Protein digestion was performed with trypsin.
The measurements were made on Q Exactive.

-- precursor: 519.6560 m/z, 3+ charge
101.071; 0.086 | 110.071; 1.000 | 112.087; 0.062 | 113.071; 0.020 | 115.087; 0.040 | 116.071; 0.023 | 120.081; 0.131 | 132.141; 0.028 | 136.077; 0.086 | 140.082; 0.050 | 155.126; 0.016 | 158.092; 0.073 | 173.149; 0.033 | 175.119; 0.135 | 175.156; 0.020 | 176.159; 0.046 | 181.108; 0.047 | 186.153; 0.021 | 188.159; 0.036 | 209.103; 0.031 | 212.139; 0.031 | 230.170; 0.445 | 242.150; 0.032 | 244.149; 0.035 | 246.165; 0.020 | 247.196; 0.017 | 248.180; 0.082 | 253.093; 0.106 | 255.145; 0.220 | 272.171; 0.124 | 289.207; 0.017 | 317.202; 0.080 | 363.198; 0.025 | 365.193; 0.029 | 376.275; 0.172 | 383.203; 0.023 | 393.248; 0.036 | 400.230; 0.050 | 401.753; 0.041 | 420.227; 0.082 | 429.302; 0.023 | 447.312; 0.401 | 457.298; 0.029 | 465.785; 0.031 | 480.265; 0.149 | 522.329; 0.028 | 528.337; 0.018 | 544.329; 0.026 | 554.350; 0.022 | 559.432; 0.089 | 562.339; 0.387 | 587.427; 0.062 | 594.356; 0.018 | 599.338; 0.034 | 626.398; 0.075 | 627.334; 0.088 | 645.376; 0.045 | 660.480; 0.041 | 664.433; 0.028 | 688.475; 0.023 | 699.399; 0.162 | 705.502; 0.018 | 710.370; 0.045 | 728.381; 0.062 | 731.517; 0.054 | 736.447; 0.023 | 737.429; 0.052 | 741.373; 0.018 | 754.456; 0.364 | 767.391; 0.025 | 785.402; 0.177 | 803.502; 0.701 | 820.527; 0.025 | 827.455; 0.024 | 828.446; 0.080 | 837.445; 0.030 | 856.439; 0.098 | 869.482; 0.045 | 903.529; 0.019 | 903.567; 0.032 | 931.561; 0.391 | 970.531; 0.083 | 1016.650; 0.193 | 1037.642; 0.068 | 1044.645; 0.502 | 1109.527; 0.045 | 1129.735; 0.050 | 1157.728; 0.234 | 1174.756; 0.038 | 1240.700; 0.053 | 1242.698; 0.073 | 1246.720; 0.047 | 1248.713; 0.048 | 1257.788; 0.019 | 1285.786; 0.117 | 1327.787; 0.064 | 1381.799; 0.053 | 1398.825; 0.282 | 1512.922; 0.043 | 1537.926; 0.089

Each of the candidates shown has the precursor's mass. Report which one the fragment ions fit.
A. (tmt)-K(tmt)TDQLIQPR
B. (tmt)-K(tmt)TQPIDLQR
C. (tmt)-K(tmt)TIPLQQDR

A ((tmt)-K(tmt)TDQLIQPR). Per candidate, the matched b and y ions number 14 for A, 6 for B and 5 for C.

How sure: 0.99
Peak assignments:
- 101.071: Imm-Q
- 112.087: Imm-R-NH3
- 158.092: y1-NH3
- 175.119: y1
- 230.170: cleaved tag
- 255.145: y2-NH3
- 272.171: y2
- 383.203: y3-NH3
- 393.248: b3-H2O++
- 400.230: y3
- 559.432: a1
- 587.427: b1
- 626.398: y5
- 660.480: a2
- 688.475: b2
- 737.429: y6-NH3
- 754.456: y6
- 803.502: b3
- 869.482: y7
- 903.567: a4
- 931.561: b4
- 970.531: y8
- 1016.650: a5
- 1044.645: b5
- 1129.735: a6
- 1157.728: b6
- 1257.788: a7
- 1285.786: b7